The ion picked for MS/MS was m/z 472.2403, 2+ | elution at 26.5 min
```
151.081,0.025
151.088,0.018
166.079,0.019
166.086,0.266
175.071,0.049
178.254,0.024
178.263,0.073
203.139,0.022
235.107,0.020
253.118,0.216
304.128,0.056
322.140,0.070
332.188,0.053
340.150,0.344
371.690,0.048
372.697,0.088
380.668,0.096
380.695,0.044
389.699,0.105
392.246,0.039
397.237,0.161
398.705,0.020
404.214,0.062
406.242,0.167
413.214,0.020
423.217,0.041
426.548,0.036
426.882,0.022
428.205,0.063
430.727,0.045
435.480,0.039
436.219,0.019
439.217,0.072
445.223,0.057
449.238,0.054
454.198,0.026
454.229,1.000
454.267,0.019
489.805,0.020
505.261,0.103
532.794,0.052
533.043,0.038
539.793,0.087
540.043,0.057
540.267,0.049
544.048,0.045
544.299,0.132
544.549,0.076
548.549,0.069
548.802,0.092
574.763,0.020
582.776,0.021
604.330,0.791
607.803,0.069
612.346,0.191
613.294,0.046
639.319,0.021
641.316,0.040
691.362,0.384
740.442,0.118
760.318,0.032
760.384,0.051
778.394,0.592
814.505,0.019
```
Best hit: KSSTTVSSF - near certain, 99%
Modified residues: none
Chemical formula: C40H66N10O16
Theoretical neutral mass: 942.4658 Da
Mass error: +0.2 ppm
Matched intensity: 48%
Backbone bonds with an ion: 6 of 8
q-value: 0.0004
Protein: Cullin-4B (CUL4B, Q13620)
Annotated peaks:
```
151.081,0.025 unassigned
151.088,0.018 unassigned
166.079,0.019 unassigned
166.086,0.266 y1
175.071,0.049 internal SS
178.254,0.024 unassigned
178.263,0.073 unassigned
203.139,0.022 unassigned
235.107,0.020 y2-18
253.118,0.216 y2
304.128,0.056 unassigned
322.140,0.070 y3-18
332.188,0.053 unassigned
340.150,0.344 y3
371.690,0.048 unassigned
372.697,0.088 unassigned
380.668,0.096 unassigned
380.695,0.044 b8-18(2+)
389.699,0.105 b8(2+)
392.246,0.039 unassigned
397.237,0.161 unassigned
398.705,0.020 unassigned
404.214,0.062 b4
406.242,0.167 unassigned
413.214,0.020 unassigned
423.217,0.041 unassigned
426.548,0.036 unassigned
426.882,0.022 unassigned
428.205,0.063 unassigned
430.727,0.045 unassigned
435.480,0.039 unassigned
436.219,0.019 unassigned
439.217,0.072 y4
445.223,0.057 unassigned
449.238,0.054 unassigned
454.198,0.026 unassigned
454.229,1.000 unassigned
454.267,0.019 unassigned
489.805,0.020 unassigned
505.261,0.103 b5
532.794,0.052 unassigned
533.043,0.038 unassigned
539.793,0.087 unassigned
540.043,0.057 unassigned
540.267,0.049 y5
544.048,0.045 unassigned
544.299,0.132 unassigned
544.549,0.076 unassigned
548.549,0.069 unassigned
548.802,0.092 unassigned
574.763,0.020 unassigned
582.776,0.021 unassigned
604.330,0.791 b6
607.803,0.069 unassigned
612.346,0.191 unassigned
613.294,0.046 unassigned
639.319,0.021 unassigned
641.316,0.040 y6
691.362,0.384 b7
740.442,0.118 unassigned
760.318,0.032 unassigned
760.384,0.051 b8-18
778.394,0.592 b8
814.505,0.019 unassigned
```

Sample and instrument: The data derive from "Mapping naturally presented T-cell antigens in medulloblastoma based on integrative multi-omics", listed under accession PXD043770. Biological source: Homo sapiens. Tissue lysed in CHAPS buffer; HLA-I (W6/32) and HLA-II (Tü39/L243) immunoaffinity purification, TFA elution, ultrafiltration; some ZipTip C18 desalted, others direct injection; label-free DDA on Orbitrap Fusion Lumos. Note that the peptides were measured with no protease digestion. Mass spectrometer Orbitrap Fusion Lumos, fragmentation CID.